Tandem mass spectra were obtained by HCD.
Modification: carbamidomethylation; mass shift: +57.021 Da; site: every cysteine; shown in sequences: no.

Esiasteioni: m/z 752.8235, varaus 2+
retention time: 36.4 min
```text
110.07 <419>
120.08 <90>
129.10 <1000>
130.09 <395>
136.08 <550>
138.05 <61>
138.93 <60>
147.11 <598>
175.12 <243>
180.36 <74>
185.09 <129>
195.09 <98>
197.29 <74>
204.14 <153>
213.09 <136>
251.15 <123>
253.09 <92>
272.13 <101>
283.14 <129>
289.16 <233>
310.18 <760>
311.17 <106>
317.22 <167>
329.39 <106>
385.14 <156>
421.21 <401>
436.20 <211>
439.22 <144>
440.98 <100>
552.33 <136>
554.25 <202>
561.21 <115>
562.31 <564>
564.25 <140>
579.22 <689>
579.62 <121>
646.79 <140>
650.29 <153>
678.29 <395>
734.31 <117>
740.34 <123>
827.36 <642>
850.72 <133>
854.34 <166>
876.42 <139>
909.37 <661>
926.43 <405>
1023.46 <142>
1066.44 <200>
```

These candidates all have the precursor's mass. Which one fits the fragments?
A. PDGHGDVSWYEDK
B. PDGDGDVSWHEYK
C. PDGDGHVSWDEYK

C.

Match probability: 99%
Interpreted peaks: H immonium = 110.07; y1-18 = 129.10; y1-17 = 130.09; Y immonium = 136.08; y1 = 147.11; a2 = 185.09; internal GH = 195.09; b2 = 213.09; y2 = 310.18; b4 = 385.14; y3-18 = 421.21; y3 = 439.22; y4 = 554.25; b6-18 = 561.21; b6 = 579.22; y11(2+) = 646.79; b7 = 678.29; y5 = 740.34; y6 = 827.36; y7 = 926.43; b10 = 1066.44